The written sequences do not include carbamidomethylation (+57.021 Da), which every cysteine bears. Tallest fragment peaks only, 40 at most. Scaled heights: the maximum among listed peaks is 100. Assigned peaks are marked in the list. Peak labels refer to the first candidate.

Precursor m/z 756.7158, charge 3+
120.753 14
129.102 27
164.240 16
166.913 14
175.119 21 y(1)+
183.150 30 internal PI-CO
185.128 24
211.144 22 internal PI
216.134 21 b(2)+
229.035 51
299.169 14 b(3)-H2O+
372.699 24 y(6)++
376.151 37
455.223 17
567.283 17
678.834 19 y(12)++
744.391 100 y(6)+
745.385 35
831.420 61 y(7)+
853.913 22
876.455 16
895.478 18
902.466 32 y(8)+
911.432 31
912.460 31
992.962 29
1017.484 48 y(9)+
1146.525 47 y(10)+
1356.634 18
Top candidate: SKTPPSNLSPIEDASPTEELR
Probability: 90%
Competing matches: none
Molecular formula: C96H158N26O37 | Monoisotopic mass: 2267.1281 Da | Share of listed intensity explained: 51% | Bond coverage: 8 of 20 | Protein: Protein bassoon (BSN, Q9UPA5) | Protein's organism: Homo sapiens | Observed mass: 2267.126 Da

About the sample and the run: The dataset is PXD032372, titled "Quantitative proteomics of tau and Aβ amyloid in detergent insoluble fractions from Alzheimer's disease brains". Organism: Homo sapiens. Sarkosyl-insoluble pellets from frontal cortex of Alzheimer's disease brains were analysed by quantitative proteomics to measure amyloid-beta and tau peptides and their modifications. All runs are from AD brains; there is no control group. Recorded for this sample: material: frontal cortex; clinical group: Alzheimer's disease. The protein sample was treated with trypsin for digestion. Run on Orbitrap Eclipse, fragmented with HCD.